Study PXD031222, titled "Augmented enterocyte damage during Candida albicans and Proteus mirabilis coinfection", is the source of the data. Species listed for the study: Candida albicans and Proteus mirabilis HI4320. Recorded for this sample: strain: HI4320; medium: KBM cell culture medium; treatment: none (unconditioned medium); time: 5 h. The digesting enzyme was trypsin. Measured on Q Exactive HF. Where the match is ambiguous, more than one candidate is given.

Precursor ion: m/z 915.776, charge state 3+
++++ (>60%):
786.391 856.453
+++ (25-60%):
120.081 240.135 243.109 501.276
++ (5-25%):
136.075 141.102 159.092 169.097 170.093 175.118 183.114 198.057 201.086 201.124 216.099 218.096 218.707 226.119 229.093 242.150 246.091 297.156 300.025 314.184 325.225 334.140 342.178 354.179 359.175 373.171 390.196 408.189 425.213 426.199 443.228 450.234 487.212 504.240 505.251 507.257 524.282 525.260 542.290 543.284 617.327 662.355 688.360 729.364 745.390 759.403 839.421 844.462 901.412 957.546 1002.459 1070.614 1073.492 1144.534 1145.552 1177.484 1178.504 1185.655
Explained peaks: Imm-F (120.081) | Imm-W (159.092) | int(PAA) (240.135) | b3 (243.109) | a4 (314.184) | b4 (342.178) | y3-NH3 (373.171) | y3 (390.196) | b5-H2O (425.213) | b5-NH3 (426.199) | b5 (443.228) | y4-NH3 (487.212) | y4 (504.240) | b6-H2O (524.282) | b6-NH3 (525.260) | b6 (542.290) | y5 (617.327) | y6 (688.360) | y7 (759.403) | y8-NH3 (839.421) | y8 (856.453)
Suggested sequence: AGNVTVINTDWFDENNVPAALNNEK
Estimated confidence: highly likely, 90%
Chemical formula: C119H181N33O42 | Backbone bonds with an ion: 10 of 24 | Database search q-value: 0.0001 | Protein match: Periplasmic chaperone PpiD (ppiD, B4EU57) | Position in protein: 410-434 | Species: Proteus mirabilis | Residues whose order the peaks leave open: A1-N3, I7-V17, N23-K25